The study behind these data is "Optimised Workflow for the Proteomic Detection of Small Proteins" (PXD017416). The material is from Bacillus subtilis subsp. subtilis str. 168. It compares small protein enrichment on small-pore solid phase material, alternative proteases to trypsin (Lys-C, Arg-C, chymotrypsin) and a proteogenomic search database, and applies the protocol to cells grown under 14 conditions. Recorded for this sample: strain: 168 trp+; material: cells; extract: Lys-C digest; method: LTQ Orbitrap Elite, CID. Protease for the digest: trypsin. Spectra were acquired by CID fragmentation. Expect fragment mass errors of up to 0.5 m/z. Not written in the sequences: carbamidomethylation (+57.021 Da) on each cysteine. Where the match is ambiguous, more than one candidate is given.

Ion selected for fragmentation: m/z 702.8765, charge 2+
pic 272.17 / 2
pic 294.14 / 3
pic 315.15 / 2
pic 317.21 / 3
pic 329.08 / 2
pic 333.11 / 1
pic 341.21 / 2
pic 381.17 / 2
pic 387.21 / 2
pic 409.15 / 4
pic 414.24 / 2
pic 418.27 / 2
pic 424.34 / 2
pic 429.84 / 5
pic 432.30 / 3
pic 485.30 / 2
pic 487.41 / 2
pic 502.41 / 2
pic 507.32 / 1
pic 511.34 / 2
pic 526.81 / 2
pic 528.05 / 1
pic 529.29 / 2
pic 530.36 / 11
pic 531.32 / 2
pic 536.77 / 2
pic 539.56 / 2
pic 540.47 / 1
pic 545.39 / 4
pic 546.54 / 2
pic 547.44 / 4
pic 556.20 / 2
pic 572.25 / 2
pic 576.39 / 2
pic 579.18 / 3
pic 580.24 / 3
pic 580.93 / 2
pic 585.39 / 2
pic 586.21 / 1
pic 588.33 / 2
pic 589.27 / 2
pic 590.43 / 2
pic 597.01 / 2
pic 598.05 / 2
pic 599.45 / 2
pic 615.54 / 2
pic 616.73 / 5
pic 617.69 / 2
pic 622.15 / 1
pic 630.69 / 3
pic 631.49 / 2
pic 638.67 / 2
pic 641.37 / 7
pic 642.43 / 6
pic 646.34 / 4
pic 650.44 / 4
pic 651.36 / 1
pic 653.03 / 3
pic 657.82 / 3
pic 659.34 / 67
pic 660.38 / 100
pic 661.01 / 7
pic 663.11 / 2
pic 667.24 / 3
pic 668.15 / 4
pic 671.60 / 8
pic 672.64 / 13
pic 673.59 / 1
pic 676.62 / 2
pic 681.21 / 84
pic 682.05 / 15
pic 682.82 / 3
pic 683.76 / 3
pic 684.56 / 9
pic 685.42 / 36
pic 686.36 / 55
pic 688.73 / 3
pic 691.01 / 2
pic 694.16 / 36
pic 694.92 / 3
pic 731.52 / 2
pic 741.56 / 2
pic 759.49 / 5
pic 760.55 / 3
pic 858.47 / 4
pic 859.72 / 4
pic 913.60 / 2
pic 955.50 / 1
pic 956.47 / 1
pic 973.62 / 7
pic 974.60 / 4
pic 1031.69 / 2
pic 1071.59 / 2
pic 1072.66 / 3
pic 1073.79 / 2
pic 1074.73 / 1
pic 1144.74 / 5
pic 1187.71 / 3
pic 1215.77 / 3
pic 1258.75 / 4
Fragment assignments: y7 759.49; y8 858.47; y9 973.62; y10 1072.66; b4 432.30; b5 547.44; b6 646.34; b11 1187.71; b12 1258.75; y6-NH3 671.60; b4-H2O 414.24; b5-NH3 530.36; parent-H2O²⁺ 694.16; b5-NH3 iso1 531.32; y9 iso1 974.60
Putative IDs:
- [+43.0058]-TTSVDVANRSLAK: 35%
Precursor neutral mass: 1403.738 Da